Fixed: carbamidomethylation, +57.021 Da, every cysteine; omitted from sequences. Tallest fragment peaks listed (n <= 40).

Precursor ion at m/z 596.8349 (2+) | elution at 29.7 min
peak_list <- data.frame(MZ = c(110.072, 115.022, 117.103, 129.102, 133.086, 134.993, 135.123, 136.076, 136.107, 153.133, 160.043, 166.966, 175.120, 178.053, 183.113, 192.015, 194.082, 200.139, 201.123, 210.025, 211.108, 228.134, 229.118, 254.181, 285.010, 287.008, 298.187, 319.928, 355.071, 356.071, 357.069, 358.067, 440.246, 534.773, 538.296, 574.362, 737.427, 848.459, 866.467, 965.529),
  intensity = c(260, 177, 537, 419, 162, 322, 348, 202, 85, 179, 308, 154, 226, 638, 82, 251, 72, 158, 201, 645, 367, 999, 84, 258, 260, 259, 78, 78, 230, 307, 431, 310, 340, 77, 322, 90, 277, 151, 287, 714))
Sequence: VQVEYK[+6.0201]GETK[+6.0201] (prob. 0.99)
PTMs: a heavy SILAC label on K6 and a heavy SILAC label on K10
Formula: C40[13C]12H85N13O18
Precursor error: +1.2 ppm
Intensity explained: 42%
Bonds covered: 7 of 9
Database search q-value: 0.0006
Organism: Mus musculus
Fragment ions: 135.123 (y1-H2O+), 136.076 (imm. Y), 136.107 (y1-NH3+), 153.133 (y1+), 200.139 (a2+), 211.108 (b2-NH3+), 228.134 (b2+), 254.181 (y2+), 440.246 (y4+), 538.296 (y9-H2O++), 574.362 (y5+), 737.427 (y6+), 848.459 (y7-H2O+), 866.467 (y7+), 965.529 (y8+)

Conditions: Sample species: Mus musculus. Proteins were cut into peptides with trypsin. MS instrument: LTQ Orbitrap Velos | fragmentation: HCD.